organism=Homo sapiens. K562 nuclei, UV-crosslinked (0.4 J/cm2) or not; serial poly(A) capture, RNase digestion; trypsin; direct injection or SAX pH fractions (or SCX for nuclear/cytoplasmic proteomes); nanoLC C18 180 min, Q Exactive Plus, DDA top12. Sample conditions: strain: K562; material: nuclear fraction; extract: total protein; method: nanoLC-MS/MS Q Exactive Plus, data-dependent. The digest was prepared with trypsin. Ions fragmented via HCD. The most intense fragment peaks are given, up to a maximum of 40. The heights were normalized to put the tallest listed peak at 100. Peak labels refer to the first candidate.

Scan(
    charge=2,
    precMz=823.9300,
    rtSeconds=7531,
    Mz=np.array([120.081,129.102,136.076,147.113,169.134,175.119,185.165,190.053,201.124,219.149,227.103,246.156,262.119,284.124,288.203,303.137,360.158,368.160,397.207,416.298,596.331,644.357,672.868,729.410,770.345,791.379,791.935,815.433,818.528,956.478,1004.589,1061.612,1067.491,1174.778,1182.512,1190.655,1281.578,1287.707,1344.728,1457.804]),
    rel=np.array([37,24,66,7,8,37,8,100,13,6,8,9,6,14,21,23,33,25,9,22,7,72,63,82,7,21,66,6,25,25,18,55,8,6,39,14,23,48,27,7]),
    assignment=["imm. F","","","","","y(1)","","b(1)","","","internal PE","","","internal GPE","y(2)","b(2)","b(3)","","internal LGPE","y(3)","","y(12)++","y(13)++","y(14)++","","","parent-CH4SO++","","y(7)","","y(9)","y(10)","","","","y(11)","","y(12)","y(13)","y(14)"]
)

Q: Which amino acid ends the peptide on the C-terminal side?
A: It is arginine (R).

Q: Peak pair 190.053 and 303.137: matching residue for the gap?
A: Subtraction gives 113.084, which matches the residue mass of leucine or isoleucine (L/I) (113.084).

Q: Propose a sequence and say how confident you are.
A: {"(+42.01)-M(+15.99)LGPEGGEGFVVKLR": "secure"}